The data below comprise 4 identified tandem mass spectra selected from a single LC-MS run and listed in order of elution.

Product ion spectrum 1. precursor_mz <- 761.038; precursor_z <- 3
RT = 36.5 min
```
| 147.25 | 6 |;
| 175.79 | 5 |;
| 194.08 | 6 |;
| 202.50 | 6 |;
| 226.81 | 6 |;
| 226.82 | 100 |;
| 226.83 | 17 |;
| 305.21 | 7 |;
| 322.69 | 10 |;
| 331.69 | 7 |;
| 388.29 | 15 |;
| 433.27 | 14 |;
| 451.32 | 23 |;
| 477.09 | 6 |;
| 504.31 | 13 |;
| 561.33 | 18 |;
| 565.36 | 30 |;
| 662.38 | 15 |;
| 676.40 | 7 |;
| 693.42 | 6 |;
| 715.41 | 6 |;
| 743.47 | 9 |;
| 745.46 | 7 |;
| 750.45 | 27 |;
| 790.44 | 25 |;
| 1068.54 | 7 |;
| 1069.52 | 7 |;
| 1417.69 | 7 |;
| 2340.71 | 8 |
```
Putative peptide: (+304.21)-GAAGTQYDDSNM(+15.99)GQNK(+304.21)
Probability correct: 99%
Formula: C81[13C]14H151N23[15N]4O35S; Share of listed intensity explained: 44%; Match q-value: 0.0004; Neutral mass: 2280.092 Da
Peak identities:
```
| 147.25 | 6 | [?];
| 175.79 | 5 | [?];
| 194.08 | 6 | [?];
| 202.50 | 6 | [?];
| 226.81 | 6 | [?];
| 226.82 | 100 | [?];
| 226.83 | 17 | [?];
| 305.21 | 7 | [intact tag];
| 322.69 | 10 | [?];
| 331.69 | 7 | [?];
| 388.29 | 15 | [?];
| 433.27 | 14 | [b2];
| 451.32 | 23 | [y1];
| 477.09 | 6 | [?];
| 504.31 | 13 | [b3];
| 561.33 | 18 | [b4];
| 565.36 | 30 | [y2];
| 662.38 | 15 | [b5];
| 676.40 | 7 | [?];
| 693.42 | 6 | [y3];
| 715.41 | 6 | [?];
| 743.47 | 9 | [?];
| 745.46 | 7 | [?];
| 750.45 | 27 | [y4];
| 790.44 | 25 | [b6];
| 1068.54 | 7 | [b8];
| 1069.52 | 7 | [?];
| 1417.69 | 7 | [?];
| 2340.71 | 8 | [?]
```

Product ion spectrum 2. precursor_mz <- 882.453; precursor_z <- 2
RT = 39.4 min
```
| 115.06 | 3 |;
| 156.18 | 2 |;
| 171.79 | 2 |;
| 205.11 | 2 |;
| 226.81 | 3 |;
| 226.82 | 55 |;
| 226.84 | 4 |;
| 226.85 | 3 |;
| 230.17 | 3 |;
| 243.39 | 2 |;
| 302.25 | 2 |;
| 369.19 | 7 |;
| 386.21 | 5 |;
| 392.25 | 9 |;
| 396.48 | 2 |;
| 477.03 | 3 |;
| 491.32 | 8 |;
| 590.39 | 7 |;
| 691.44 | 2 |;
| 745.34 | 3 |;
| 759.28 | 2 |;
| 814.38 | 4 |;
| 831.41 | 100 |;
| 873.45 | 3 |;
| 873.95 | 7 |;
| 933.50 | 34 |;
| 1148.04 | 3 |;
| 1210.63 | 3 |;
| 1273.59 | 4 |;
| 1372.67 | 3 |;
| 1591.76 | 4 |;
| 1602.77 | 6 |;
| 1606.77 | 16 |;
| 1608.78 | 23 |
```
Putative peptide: (+304.21)-SVVNNDPQGYPNR
Probability correct: 90%
Formula: C69[13C]7H119N21[15N]2O25; Share of listed intensity explained: 56%; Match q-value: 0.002; Neutral mass: 1762.891 Da
Peak identities:
```
| 115.06 | 3 | [?];
| 156.18 | 2 | [?];
| 171.79 | 2 | [?];
| 205.11 | 2 | [?];
| 226.81 | 3 | [?];
| 226.82 | 55 | [?];
| 226.84 | 4 | [?];
| 226.85 | 3 | [?];
| 230.17 | 3 | [?];
| 243.39 | 2 | [?];
| 302.25 | 2 | [?];
| 369.19 | 7 | [y3-NH3];
| 386.21 | 5 | [y3];
| 392.25 | 9 | [b1];
| 396.48 | 2 | [?];
| 477.03 | 3 | [?];
| 491.32 | 8 | [b2];
| 590.39 | 7 | [b3];
| 691.44 | 2 | [?];
| 745.34 | 3 | [?];
| 759.28 | 2 | [?];
| 814.38 | 4 | [y7-NH3];
| 831.41 | 100 | [y7];
| 873.45 | 3 | [precursor-H2O²⁺];
| 873.95 | 7 | [precursor-NH3²⁺];
| 933.50 | 34 | [b6];
| 1148.04 | 3 | [?];
| 1210.63 | 3 | [?];
| 1273.59 | 4 | [y11];
| 1372.67 | 3 | [y12];
| 1591.76 | 4 | [?];
| 1602.77 | 6 | [?];
| 1606.77 | 16 | [?];
| 1608.78 | 23 | [?]
```

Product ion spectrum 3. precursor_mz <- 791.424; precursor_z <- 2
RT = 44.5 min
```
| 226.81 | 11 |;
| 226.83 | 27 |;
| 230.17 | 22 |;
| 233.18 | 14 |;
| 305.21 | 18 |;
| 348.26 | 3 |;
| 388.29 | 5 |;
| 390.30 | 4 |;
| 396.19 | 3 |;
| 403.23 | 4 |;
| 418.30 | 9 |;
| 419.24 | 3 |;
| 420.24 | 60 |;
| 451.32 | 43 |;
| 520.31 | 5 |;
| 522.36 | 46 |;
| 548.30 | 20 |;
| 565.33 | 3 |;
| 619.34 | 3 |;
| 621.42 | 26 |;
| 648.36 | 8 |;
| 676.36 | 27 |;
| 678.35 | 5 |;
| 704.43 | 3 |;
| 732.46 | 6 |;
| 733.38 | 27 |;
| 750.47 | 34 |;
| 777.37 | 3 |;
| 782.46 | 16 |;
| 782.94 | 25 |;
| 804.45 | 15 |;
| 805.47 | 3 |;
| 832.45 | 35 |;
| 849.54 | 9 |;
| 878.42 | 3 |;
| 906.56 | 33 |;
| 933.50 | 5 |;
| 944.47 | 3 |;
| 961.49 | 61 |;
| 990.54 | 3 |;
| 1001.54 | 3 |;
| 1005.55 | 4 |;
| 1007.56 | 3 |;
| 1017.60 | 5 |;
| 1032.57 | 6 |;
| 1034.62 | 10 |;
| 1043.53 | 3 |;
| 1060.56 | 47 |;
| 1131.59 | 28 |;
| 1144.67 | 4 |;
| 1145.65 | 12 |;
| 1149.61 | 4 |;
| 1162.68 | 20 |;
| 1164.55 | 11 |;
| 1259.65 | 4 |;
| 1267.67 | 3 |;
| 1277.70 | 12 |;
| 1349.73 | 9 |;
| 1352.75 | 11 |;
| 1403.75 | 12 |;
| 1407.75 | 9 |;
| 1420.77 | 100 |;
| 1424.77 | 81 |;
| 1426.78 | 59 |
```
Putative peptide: (+304.21)-ISQATGSTEIDR
Probability correct: 90%
Formula: C59[13C]7H113N17[15N]2O25; Share of listed intensity explained: 7%; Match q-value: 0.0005; Neutral mass: 1580.833 Da
Peak identities:
```
| 226.81 | 11 | [?];
| 226.83 | 27 | [?];
| 230.17 | 22 | [?];
| 233.18 | 14 | [?];
| 305.21 | 18 | [intact tag];
| 348.26 | 3 | [?];
| 388.29 | 5 | [?];
| 390.30 | 4 | [a1];
| 396.19 | 3 | [?];
| 403.23 | 4 | [y3];
| 418.30 | 9 | [b1];
| 419.24 | 3 | [?];
| 420.24 | 60 | [?];
| 451.32 | 43 | [?];
| 520.31 | 5 | [?];
| 522.36 | 46 | [?];
| 548.30 | 20 | [?];
| 565.33 | 3 | [?];
| 619.34 | 3 | [?];
| 621.42 | 26 | [?];
| 648.36 | 8 | [?];
| 676.36 | 27 | [?];
| 678.35 | 5 | [?];
| 704.43 | 3 | [b4];
| 732.46 | 6 | [?];
| 733.38 | 27 | [?];
| 750.47 | 34 | [?];
| 777.37 | 3 | [y7];
| 782.46 | 16 | [?];
| 782.94 | 25 | [?];
| 804.45 | 15 | [?];
| 805.47 | 3 | [b5];
| 832.45 | 35 | [?];
| 849.54 | 9 | [?];
| 878.42 | 3 | [y8];
| 906.56 | 33 | [?];
| 933.50 | 5 | [?];
| 944.47 | 3 | [?];
| 961.49 | 61 | [?];
| 990.54 | 3 | [?];
| 1001.54 | 3 | [?];
| 1005.55 | 4 | [?];
| 1007.56 | 3 | [?];
| 1017.60 | 5 | [?];
| 1032.57 | 6 | [b8-H2O];
| 1034.62 | 10 | [?];
| 1043.53 | 3 | [?];
| 1060.56 | 47 | [?];
| 1131.59 | 28 | [?];
| 1144.67 | 4 | [?];
| 1145.65 | 12 | [?];
| 1149.61 | 4 | [?];
| 1162.68 | 20 | [?];
| 1164.55 | 11 | [y11];
| 1259.65 | 4 | [?];
| 1267.67 | 3 | [?];
| 1277.70 | 12 | [?];
| 1349.73 | 9 | [?];
| 1352.75 | 11 | [?];
| 1403.75 | 12 | [?];
| 1407.75 | 9 | [b11];
| 1420.77 | 100 | [?];
| 1424.77 | 81 | [?];
| 1426.78 | 59 | [?]
```
Likely also present: (+304.21)-DQQGVEVAK(+304.21) (2+), giving y1 at 451.32, y2 at 522.36, b2 at 548.30, y3 at 621.42, b3 at 676.36, b4 at 733.38, y4 at 750.47, b5 at 832.45, y5 at 849.54, y6 at 906.56, b6 at 961.49, y7 at 1034.62, b7 at 1060.56, b8 at 1131.59, y8 at 1162.68

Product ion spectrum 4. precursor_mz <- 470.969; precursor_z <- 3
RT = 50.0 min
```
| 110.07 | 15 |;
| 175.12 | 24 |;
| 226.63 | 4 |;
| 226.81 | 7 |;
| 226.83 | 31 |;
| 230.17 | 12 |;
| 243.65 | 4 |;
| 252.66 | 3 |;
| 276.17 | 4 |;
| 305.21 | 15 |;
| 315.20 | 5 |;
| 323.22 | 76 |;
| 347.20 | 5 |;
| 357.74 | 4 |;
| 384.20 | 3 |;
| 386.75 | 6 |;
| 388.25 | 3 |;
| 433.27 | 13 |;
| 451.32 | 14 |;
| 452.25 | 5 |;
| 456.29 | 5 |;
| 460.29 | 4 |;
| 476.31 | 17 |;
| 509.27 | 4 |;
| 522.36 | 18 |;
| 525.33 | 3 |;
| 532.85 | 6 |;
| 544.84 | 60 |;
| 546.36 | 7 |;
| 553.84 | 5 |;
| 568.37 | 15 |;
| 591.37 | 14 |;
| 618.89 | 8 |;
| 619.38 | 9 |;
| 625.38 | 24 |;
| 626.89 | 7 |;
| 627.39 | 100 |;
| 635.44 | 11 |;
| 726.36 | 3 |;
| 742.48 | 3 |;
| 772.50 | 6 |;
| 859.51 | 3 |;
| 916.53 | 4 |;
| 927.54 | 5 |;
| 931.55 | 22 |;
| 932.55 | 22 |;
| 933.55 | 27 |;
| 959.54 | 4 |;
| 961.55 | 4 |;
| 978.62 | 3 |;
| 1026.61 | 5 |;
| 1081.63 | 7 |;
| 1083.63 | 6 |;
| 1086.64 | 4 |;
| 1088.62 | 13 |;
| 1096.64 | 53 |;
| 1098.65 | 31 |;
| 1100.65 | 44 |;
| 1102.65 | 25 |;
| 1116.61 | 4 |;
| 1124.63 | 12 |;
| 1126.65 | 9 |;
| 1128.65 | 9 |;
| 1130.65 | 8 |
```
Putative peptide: (+304.21)-K(+304.21)VDLATR
Probability correct: 90%
Formula: C50[13C]14H113N13[15N]4O17; Share of listed intensity explained: 11%; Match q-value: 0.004; Neutral mass: 1409.885 Da
Peak identities:
```
| 110.07 | 15 | [?];
| 175.12 | 24 | [y1];
| 226.63 | 4 | [?];
| 226.81 | 7 | [?];
| 226.83 | 31 | [?];
| 230.17 | 12 | [?];
| 243.65 | 4 | [?];
| 252.66 | 3 | [?];
| 276.17 | 4 | [y2];
| 305.21 | 15 | [intact tag];
| 315.20 | 5 | [?];
| 323.22 | 76 | [?];
| 347.20 | 5 | [y3];
| 357.74 | 4 | [?];
| 384.20 | 3 | [?];
| 386.75 | 6 | [?];
| 388.25 | 3 | [?];
| 433.27 | 13 | [?];
| 451.32 | 14 | [?];
| 452.25 | 5 | [?];
| 456.29 | 5 | [?];
| 460.29 | 4 | [y4];
| 476.31 | 17 | [b3²⁺];
| 509.27 | 4 | [?];
| 522.36 | 18 | [?];
| 525.33 | 3 | [?];
| 532.85 | 6 | [b4²⁺];
| 544.84 | 60 | [?];
| 546.36 | 7 | [?];
| 553.84 | 5 | [?];
| 568.37 | 15 | [b5²⁺];
| 591.37 | 14 | [?];
| 618.89 | 8 | [b6²⁺];
| 619.38 | 9 | [?];
| 625.38 | 24 | [?];
| 626.89 | 7 | [?];
| 627.39 | 100 | [?];
| 635.44 | 11 | [?];
| 726.36 | 3 | [?];
| 742.48 | 3 | [?];
| 772.50 | 6 | [?];
| 859.51 | 3 | [?];
| 916.53 | 4 | [?];
| 927.54 | 5 | [?];
| 931.55 | 22 | [?];
| 932.55 | 22 | [?];
| 933.55 | 27 | [?];
| 959.54 | 4 | [?];
| 961.55 | 4 | [?];
| 978.62 | 3 | [?];
| 1026.61 | 5 | [?];
| 1081.63 | 7 | [?];
| 1083.63 | 6 | [?];
| 1086.64 | 4 | [?];
| 1088.62 | 13 | [?];
| 1096.64 | 53 | [?];
| 1098.65 | 31 | [?];
| 1100.65 | 44 | [?];
| 1102.65 | 25 | [?];
| 1116.61 | 4 | [?];
| 1124.63 | 12 | [?];
| 1126.65 | 9 | [?];
| 1128.65 | 9 | [?];
| 1130.65 | 8 | [?]
```

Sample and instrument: The digest was prepared with trypsin. Instrument = Orbitrap Fusion Lumos.